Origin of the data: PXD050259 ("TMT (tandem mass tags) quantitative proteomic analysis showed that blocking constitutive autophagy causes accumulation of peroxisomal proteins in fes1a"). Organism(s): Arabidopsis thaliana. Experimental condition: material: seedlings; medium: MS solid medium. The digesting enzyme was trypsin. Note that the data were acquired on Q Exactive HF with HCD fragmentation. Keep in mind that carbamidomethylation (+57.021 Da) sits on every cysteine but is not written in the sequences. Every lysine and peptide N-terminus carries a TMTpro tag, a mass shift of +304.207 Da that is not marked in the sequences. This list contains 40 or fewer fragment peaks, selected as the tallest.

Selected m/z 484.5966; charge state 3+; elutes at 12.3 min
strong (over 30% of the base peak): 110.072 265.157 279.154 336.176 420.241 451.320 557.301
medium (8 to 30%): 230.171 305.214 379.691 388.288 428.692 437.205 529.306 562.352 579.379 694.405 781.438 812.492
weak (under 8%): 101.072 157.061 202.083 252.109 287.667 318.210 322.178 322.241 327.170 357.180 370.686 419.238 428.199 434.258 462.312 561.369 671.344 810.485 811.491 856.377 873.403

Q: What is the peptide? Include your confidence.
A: DHNSDQK (confident)

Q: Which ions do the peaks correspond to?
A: 101.072 Imm-Q | 110.072 Imm-H | 202.083 int(NS) | 252.109 int(HN) | 279.154 b2^2 | 305.214 tag ion | 327.170 b3-H2O^2 | 336.176 b3^2 | 370.686 b4-H2O^2 | 379.691 b4^2 | 420.241 b1 | 428.199 b5-H2O^2 | 428.692 b5-NH3^2 | 437.205 b5^2 | 451.320 y1 | 529.306 a2 | 557.301 b2 | 561.369 y2-H2O | 562.352 y2-NH3 | 579.379 y2 | 671.344 b3 | 694.405 y3 | 781.438 y4 | 856.377 b5-NH3 | 873.403 b5